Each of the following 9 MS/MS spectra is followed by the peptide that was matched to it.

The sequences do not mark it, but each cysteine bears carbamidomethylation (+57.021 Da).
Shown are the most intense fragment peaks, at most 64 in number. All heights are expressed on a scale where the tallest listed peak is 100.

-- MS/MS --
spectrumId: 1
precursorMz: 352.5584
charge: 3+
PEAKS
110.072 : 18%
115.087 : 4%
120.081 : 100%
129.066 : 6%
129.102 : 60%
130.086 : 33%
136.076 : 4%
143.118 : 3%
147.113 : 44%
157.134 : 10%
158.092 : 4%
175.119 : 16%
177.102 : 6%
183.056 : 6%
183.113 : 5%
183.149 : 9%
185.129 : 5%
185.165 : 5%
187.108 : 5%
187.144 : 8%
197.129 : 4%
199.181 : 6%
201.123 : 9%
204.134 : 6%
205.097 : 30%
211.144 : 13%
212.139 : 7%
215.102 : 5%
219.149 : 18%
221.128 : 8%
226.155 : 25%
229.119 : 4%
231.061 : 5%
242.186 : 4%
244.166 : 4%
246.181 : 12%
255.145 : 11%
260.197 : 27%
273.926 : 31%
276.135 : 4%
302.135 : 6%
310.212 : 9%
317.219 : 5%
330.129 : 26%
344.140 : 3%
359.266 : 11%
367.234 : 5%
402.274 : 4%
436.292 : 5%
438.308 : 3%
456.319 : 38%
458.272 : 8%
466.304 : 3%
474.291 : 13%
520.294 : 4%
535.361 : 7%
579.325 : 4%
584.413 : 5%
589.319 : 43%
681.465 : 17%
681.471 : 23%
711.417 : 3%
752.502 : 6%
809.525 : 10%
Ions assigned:
m/z 120.081: immonium F
m/z 129.102: y1-H2O
m/z 130.086: y1-NH3
m/z 147.113: y1
m/z 219.149: a2
m/z 246.181: y2
m/z 276.135: FGA internal
m/z 310.212: PIV internal
m/z 359.266: y3
m/z 436.292: PKPI internal
m/z 438.308: y4-H2O
m/z 456.319: y4
m/z 535.361: PKPIV internal
m/z 584.413: y5
m/z 681.465: y6
m/z 752.502: y7
m/z 809.525: y8
Ranking:
* VFGAPKPIVK	99%
Modified residues: none
Precursor error: -0.5 ppm
Backbone bonds with an ion: 8 of 9
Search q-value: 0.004

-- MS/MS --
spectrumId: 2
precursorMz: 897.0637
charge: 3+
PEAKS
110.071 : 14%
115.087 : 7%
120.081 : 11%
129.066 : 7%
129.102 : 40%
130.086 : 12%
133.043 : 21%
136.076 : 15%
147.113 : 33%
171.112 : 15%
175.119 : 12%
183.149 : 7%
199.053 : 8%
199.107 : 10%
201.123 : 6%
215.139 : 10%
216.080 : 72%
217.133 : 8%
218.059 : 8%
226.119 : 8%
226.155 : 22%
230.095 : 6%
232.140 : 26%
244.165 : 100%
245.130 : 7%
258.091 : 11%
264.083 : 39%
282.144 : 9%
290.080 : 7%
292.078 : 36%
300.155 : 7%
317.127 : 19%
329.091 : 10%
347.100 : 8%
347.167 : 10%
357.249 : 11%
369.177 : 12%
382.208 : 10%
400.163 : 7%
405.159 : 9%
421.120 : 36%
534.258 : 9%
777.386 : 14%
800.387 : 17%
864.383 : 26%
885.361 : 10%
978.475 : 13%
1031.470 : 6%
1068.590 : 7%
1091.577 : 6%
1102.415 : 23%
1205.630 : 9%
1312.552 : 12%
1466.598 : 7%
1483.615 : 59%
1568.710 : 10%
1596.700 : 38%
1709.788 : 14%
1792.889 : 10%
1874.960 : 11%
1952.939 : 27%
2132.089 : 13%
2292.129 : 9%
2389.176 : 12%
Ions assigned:
m/z 110.071: immonium H
m/z 120.081: immonium F
m/z 129.102: y1-H2O
m/z 130.086: y1-NH3
m/z 133.043: a1
m/z 147.113: y1
m/z 226.155: y2-H2O
m/z 244.165: y2
m/z 264.083: a2
m/z 292.078: b2
m/z 317.127: CGV internal
m/z 329.091: ECG-H2O internal
m/z 347.100: ECG internal
m/z 357.249: y3
m/z 382.208: PLGN internal
m/z 405.159: PFC internal
m/z 421.120: b3
m/z 1068.590: y10
m/z 1952.939: y17
Ranking:
* CMECGVPFCQSQHGCPLGNIIPK	90%
Modified residues: only the fixed ones
Precursor error: -1.7 ppm
Backbone bonds with an ion: 7 of 22
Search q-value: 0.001

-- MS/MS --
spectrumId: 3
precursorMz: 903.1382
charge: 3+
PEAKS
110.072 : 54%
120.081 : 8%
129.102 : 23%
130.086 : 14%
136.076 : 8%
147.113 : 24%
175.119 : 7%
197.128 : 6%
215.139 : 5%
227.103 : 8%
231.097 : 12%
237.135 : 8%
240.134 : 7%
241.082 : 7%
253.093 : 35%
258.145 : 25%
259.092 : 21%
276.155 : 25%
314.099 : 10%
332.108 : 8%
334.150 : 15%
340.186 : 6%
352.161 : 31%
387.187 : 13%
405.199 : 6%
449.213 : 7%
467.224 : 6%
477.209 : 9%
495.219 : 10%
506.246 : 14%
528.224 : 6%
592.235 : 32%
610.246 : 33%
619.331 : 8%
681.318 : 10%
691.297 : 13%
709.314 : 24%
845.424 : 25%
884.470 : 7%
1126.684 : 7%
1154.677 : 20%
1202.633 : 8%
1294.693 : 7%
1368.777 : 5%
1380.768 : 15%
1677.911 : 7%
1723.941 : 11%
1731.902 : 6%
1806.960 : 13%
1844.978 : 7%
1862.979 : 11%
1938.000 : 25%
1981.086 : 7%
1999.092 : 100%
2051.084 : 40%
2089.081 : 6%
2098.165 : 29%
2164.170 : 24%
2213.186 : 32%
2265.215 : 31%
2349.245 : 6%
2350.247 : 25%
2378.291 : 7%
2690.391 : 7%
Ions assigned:
m/z 110.072: immonium H
m/z 120.081: immonium F
m/z 129.102: y1-H2O
m/z 130.086: y1-NH3
m/z 147.113: y1
m/z 197.128: VP internal
m/z 215.139: LT internal
m/z 227.103: PE internal
m/z 231.097: a2
m/z 237.135: VH internal
m/z 241.082: b2-H2O
m/z 253.093: HD internal
m/z 258.145: y2-H2O
m/z 259.092: b2
m/z 276.155: y2
m/z 340.186: IPE internal
m/z 352.161: VHD internal
m/z 387.187: y3-H2O
m/z 405.199: y3
m/z 449.213: HDVP internal
m/z 467.224: a4
m/z 477.209: b4-H2O
m/z 495.219: b4
m/z 506.246: y4
m/z 592.235: b5-H2O
m/z 610.246: b5
m/z 619.331: y5
m/z 681.318: a6
m/z 709.314: b6
m/z 845.424: y7
m/z 1202.633: y10
m/z 1731.902: b15-H2O
m/z 1844.978: b16-H2O
m/z 1862.979: b16
m/z 1981.086: y17-H2O
m/z 1999.092: y17
m/z 2089.081: b18
m/z 2098.165: y18
m/z 2213.186: y19
m/z 2350.247: y20
Ranking:
* EEVHDVPMSVIIRPFIPELTEEK	99%
Modified residues: none
Precursor error: -0.4 ppm
Backbone bonds with an ion: 12 of 22
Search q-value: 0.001
Protein: Sulfiredoxin (LOC118262923, A0A2H1VBY6)
Position in protein: 29-51

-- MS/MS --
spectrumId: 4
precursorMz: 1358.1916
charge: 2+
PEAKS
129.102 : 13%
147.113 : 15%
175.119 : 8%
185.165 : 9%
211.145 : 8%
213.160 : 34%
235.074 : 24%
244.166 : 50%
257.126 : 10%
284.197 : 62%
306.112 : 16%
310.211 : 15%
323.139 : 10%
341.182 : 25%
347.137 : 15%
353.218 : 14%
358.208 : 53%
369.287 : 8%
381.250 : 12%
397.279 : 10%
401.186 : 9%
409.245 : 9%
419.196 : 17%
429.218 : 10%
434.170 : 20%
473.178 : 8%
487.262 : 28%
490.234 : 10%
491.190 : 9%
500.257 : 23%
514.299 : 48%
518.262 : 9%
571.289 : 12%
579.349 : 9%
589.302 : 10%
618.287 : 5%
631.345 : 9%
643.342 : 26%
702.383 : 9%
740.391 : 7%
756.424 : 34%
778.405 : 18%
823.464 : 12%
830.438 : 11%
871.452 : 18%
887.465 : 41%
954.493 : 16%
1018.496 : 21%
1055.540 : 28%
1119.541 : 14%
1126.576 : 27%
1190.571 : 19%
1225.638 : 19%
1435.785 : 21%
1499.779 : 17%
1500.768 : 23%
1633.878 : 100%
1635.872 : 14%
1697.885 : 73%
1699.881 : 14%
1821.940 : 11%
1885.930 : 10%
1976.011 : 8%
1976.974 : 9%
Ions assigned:
m/z 129.102: y1-H2O
m/z 147.113: y1
m/z 185.165: a2
m/z 211.145: PI internal
m/z 213.160: b2
m/z 235.074: SM(+15.99) internal
m/z 244.166: y2
m/z 257.126: AQG internal
m/z 284.197: b3
m/z 306.112: SM(+15.99)A internal
m/z 310.211: PIV internal
m/z 341.182: y3-NH3
m/z 347.137: M(+15.99)AQ internal
m/z 358.208: y3
m/z 369.287: a4
m/z 381.250: PIVA internal
m/z 397.279: b4
m/z 409.245: PTPI internal
m/z 419.196: ALSM(+15.99) internal
m/z 434.170: SM(+15.99)AQ internal
m/z 514.299: y5
m/z 579.349: PTPIVA internal
m/z 631.345: b6
m/z 643.342: y6
m/z 702.383: b7
m/z 756.424: y7
m/z 823.464: b9-CH4SO
m/z 830.438: b8
m/z 871.452: y8
m/z 887.465: b9
m/z 954.493: y9-CH4SO
m/z 1018.496: b10
m/z 1055.540: y10-CH4SO
m/z 1119.541: y10
m/z 1126.576: y11-CH4SO
m/z 1190.571: y11
m/z 1225.638: y12-CH4SO
m/z 1435.785: y14-CH4SO
m/z 1499.779: y14
m/z 1633.878: y16-CH4SO
m/z 1697.885: b17
m/z 1821.940: y18-CH4SO
m/z 1885.930: y18
Ranking:
* VLALSM(+15.99)AQGMPTPIVATM(+15.99)DIEGVNPK	99%
Modified residues: oxidation on M6 and oxidation on M18
Precursor error: -0.2 ppm
Backbone bonds with an ion: 19 of 25
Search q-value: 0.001
Protein: Pre-rRNA-processing protein TSR1 homolog (LOC118262148, A0A9R0E2N4)
Position in protein: 172-197

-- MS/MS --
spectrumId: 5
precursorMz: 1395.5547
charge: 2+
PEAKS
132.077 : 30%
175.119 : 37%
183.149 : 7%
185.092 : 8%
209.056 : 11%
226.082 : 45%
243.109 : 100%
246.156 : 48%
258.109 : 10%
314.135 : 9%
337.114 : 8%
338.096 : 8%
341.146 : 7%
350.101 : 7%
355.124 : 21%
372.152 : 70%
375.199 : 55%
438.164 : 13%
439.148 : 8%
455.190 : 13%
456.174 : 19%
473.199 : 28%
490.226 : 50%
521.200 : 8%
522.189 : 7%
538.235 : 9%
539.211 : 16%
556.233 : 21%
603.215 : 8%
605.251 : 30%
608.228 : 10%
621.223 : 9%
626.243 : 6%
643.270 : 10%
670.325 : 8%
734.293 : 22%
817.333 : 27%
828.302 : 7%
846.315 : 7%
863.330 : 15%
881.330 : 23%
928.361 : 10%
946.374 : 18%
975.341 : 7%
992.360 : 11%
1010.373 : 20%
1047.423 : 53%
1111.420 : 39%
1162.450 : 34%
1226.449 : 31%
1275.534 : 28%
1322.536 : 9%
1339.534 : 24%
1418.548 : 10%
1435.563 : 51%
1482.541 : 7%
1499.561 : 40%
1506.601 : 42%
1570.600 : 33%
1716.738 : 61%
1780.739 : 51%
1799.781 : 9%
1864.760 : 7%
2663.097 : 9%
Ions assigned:
m/z 175.119: y1
m/z 226.082: b2-NH3
m/z 243.109: b2
m/z 246.156: y2
m/z 258.109: QE internal
m/z 350.101: SDM(+15.99) internal
m/z 355.124: b3-NH3
m/z 372.152: b3
m/z 375.199: y3
m/z 455.190: b4-H2O
m/z 456.174: b4-NH3
m/z 473.199: b4
m/z 490.226: y4
m/z 556.233: b5-H2O
m/z 605.251: y5
m/z 643.270: b6-H2O
m/z 670.325: PLACLD internal
m/z 734.293: y6
m/z 817.333: y7-CH4SO
m/z 846.315: b8-NH3
m/z 863.330: b8
m/z 881.330: y7
m/z 946.374: y8-CH4SO
m/z 992.360: b9-H2O
m/z 1010.373: b9
m/z 1047.423: y9-CH4SO
m/z 1111.420: y9
m/z 1162.450: y10-CH4SO
m/z 1226.449: y10
m/z 1275.534: y11-CH4SO
m/z 1339.534: y11
m/z 1435.563: y12-CH4SO
m/z 1482.541: y12-NH3
m/z 1499.561: y12
m/z 1506.601: y13-CH4SO
m/z 1570.600: y13
m/z 1716.738: y15-CH4SO
m/z 1780.739: b16
Ranking:
* NQETTSSDM(+15.99)PLACLDTEM(+15.99)EDDEAR	99%
Modified residues: oxidation on M9 and oxidation on M18
Precursor error: -0.0 ppm
Backbone bonds with an ion: 18 of 23
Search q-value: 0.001

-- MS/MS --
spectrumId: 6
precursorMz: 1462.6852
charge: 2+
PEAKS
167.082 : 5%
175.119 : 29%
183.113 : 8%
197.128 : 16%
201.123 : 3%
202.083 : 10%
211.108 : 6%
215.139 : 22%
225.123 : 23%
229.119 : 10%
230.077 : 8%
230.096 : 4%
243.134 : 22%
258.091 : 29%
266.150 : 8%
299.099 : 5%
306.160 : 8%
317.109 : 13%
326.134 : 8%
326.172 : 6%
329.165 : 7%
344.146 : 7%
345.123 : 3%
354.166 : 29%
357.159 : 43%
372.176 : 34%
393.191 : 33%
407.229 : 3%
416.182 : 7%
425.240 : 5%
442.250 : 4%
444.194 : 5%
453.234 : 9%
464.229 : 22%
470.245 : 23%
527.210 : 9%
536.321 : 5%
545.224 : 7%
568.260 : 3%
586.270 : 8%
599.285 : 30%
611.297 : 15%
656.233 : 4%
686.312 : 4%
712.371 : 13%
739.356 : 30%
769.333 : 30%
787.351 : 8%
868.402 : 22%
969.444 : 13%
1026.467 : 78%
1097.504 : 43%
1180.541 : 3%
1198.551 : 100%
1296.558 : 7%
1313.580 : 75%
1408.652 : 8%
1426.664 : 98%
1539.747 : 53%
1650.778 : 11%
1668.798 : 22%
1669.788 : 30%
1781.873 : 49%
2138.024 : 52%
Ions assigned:
m/z 175.119: y1
m/z 201.123: EV-CO internal
m/z 202.083: NS internal
m/z 211.108: EV-H2O internal
m/z 215.139: a2
m/z 225.123: b2-H2O
m/z 229.119: EV internal
m/z 230.077: DN internal
m/z 230.096: PC-CO internal
m/z 243.134: b2
m/z 258.091: PC internal
m/z 299.099: DNS-H2O internal
m/z 306.160: y2
m/z 317.109: DNS internal
m/z 326.134: EVD-H2O internal
m/z 344.146: EVD internal
m/z 345.123: SPC internal
m/z 354.166: b3-H2O
m/z 357.159: PCV internal
m/z 372.176: b3
m/z 393.191: y3
m/z 444.194: SPCV internal
m/z 453.234: b4-H2O
m/z 464.229: y4
m/z 470.245: PCVL internal
m/z 568.260: b5-H2O
m/z 586.270: b5
m/z 599.285: PCVLE internal
m/z 611.297: y5
m/z 712.371: PCVLEI internal
m/z 739.356: y6
m/z 769.333: b7-H2O
m/z 787.351: b7
m/z 868.402: y7
m/z 969.444: y8
m/z 1026.467: y9
m/z 1097.504: y10
m/z 1180.541: y11-H2O
m/z 1198.551: y11
m/z 1296.558: y12-NH3
m/z 1313.580: y12
m/z 1408.652: y13-H2O
m/z 1426.664: y13
m/z 1539.747: y14
m/z 1650.778: y15-H2O
m/z 1668.798: y15
m/z 1669.788: y15 M+1
m/z 1781.873: y16
m/z 2138.024: y19
Ranking:
* EIEVDNSPCVLEILDTAGTEQFASMR	99%
Modified residues: only the fixed ones
Precursor error: -0.7 ppm
Backbone bonds with an ion: 20 of 25
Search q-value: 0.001

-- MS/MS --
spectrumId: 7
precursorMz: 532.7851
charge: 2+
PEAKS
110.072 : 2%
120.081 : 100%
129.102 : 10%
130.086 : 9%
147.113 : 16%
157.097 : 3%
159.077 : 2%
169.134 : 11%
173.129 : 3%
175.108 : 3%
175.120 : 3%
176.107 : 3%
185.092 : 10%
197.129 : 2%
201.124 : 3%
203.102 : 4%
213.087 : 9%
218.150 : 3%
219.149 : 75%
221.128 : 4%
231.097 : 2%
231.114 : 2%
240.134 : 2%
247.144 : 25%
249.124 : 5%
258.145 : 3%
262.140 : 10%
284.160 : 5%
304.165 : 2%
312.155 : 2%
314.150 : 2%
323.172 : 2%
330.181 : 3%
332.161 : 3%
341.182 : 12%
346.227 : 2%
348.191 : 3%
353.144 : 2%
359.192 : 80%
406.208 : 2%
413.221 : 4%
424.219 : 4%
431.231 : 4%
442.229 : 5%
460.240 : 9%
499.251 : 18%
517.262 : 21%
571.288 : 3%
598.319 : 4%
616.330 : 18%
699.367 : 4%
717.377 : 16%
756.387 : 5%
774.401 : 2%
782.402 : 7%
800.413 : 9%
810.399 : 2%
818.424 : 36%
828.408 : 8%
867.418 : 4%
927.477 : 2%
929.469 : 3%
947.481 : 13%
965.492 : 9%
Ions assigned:
m/z 120.081: immonium F
m/z 129.102: y1-H2O
m/z 130.086: y1-NH3
m/z 147.113: y1
m/z 157.097: VG internal
m/z 159.077: GT internal
m/z 173.129: TV-CO internal
m/z 175.108: TT-CO internal
m/z 185.092: PD-CO internal
m/z 201.124: TV internal
m/z 203.102: TT internal
m/z 213.087: PD internal
m/z 219.149: a2
m/z 221.128: FT-CO internal
m/z 231.114: FT-H2O internal
m/z 240.134: TVG-H2O internal
m/z 247.144: b2
m/z 249.124: FT internal
m/z 258.145: TVG internal
m/z 262.140: y2
m/z 330.181: b3-H2O
m/z 341.182: y3-H2O
m/z 348.191: b3
m/z 359.192: y3
m/z 431.231: b4-H2O
m/z 442.229: y4-H2O
m/z 460.240: y4
m/z 499.251: y5-H2O
m/z 517.262: y5
m/z 598.319: y6-H2O
m/z 616.330: y6
m/z 699.367: y7-H2O
m/z 717.377: y7
m/z 800.413: y8-H2O
m/z 818.424: y8
m/z 947.481: y9-H2O
m/z 965.492: y9
Ranking:
* VFTTVGTPDK	99%
Modified residues: none
Precursor error: +0.6 ppm
Backbone bonds with an ion: 9 of 9
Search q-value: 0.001

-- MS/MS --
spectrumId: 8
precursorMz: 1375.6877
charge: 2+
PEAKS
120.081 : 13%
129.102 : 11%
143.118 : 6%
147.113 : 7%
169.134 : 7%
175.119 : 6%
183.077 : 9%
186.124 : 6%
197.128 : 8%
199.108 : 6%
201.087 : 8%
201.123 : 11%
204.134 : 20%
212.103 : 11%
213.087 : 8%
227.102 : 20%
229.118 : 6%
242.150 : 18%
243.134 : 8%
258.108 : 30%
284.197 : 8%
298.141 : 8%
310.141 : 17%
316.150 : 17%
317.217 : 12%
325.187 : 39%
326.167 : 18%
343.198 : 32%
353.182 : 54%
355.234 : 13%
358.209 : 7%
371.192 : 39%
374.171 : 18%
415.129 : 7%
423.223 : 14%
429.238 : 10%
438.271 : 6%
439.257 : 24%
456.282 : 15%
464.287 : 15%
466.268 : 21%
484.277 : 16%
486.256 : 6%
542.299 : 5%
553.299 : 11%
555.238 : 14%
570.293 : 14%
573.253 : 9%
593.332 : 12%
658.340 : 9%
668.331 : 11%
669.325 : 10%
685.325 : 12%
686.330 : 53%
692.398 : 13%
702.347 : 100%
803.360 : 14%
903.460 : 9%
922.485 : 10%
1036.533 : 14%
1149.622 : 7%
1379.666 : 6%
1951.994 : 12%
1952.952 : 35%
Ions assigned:
m/z 120.081: immonium F
m/z 129.102: y1-H2O
m/z 147.113: y1
m/z 183.077: b2-H2O
m/z 186.124: y2-H2O
m/z 201.087: b2
m/z 204.134: y2
m/z 242.150: AGL internal
m/z 258.108: b3
m/z 284.197: GLL internal
m/z 298.141: LSD-H2O internal
m/z 316.150: LSD internal
m/z 317.217: y3
m/z 343.198: a4
m/z 353.182: b4-H2O
m/z 355.234: AGLL internal
m/z 371.192: b4
m/z 374.171: PEF internal
m/z 456.282: a5
m/z 464.287: y4
m/z 466.268: b5-H2O
m/z 484.277: b5
m/z 553.299: b6-H2O
m/z 593.332: y5
m/z 658.340: a7
m/z 668.331: b7-H2O
m/z 686.330: b7
m/z 692.398: y6
m/z 922.485: y8
m/z 1036.533: y9
m/z 1149.622: y10
Ranking:
* EAGLLSDIPEFSLNDLNTEVEFLGK	99%
Modified residues: none
Precursor error: -3.3 ppm
Backbone bonds with an ion: 14 of 24
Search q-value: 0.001
Protein: Heat shock 70 kDa protein 14 (SFRICE019243.2, A0A2H1WS87)
Position in protein: 369-393

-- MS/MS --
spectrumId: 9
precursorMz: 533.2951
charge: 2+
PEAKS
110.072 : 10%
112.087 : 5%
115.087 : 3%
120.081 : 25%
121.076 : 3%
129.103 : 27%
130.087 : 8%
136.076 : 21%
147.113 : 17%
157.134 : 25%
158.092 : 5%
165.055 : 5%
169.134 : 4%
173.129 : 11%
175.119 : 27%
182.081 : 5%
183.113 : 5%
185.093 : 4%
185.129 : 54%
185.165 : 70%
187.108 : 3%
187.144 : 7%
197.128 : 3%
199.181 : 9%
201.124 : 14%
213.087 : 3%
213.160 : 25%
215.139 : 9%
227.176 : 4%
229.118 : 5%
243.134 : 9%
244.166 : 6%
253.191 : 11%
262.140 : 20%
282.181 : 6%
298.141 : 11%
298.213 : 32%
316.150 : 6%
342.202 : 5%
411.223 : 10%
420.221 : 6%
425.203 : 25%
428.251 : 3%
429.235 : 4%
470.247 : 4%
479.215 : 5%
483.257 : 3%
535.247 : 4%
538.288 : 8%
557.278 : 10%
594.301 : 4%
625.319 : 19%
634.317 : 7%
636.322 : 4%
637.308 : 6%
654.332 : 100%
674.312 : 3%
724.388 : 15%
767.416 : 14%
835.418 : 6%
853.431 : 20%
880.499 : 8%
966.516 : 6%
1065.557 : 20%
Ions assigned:
m/z 129.103: y1-H2O
m/z 130.087: y1-NH3
m/z 136.076: immonium Y
m/z 147.113: y1
m/z 185.165: a2
m/z 213.160: b2
m/z 262.140: y2
m/z 298.141: EVS-H2O internal
m/z 316.150: EVS internal
m/z 342.202: b3
m/z 425.203: y3
m/z 429.235: LEVS internal
m/z 479.215: SLYD internal
m/z 538.288: y4
m/z 625.319: y5
m/z 724.388: y6
m/z 835.418: y7-H2O
m/z 853.431: y7
m/z 966.516: y8
Ranking:
* VLEVSLYDK	99%
Modified residues: none
Precursor error: +0.3 ppm
Backbone bonds with an ion: 8 of 8
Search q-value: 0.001

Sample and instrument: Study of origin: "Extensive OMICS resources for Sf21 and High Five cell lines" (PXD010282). Organisms in this study: Spodoptera frugiperda and Trichoplusia ni. Digestion was done with trypsin. The software merged each recognised isotope cluster into one peak at charge 1.